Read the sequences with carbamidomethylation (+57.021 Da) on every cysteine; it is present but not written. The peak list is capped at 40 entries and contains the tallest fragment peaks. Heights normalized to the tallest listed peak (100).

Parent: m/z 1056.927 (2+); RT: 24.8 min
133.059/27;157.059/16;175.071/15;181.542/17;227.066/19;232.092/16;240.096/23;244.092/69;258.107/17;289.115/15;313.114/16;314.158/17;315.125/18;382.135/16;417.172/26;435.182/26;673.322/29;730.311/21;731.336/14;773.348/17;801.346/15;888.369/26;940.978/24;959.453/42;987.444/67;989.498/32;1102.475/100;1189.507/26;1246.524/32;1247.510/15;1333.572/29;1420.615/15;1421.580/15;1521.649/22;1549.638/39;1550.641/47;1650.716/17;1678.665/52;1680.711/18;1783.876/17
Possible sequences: {"DQADGSRASVDSGSSEEQGGSS": "very high"}
Modifications: none
Formula: C78H125N27O42
Explained intensity: 72%
Cleavages seen: 12 of 21
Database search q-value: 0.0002
Protein's organism: Homo sapiens
Neutral mass: 2111.839 Da
Order not fixed by the main ion series: D1-Q2, D4-R7, S15-E16, Q18-S22
Peak labels: y5 = 435.182 | b2 = 244.092 | b3 = 315.125 | b7 = 730.311 | b8 = 801.346 | b9 = 888.369 | b10 = 987.444 | b11 = 1102.475 | b12 = 1189.507 | b13 = 1246.524 | b14 = 1333.572 | b16 = 1549.638 | b17 = 1678.665 | y2-H2O = 175.071 | y3-H2O = 232.092 | y4-H2O = 289.115 | y5-H2O = 417.172 | y16-H2O = 1521.649 | b2-NH3 = 227.066 | a8 = 773.348 | a10 = 959.453 | internal EQ-H2O = 240.096 | internal EQ = 258.107 | b16 iso1 = 1550.641

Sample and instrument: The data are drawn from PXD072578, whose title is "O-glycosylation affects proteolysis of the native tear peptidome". The specimen is from Homo sapiens. Sample details: material: tear fluid; extract: endogenous peptides (10 kDa filtrate). Sample preparation did not include digestion with a protease. Setup: Orbitrap Eclipse, HCD.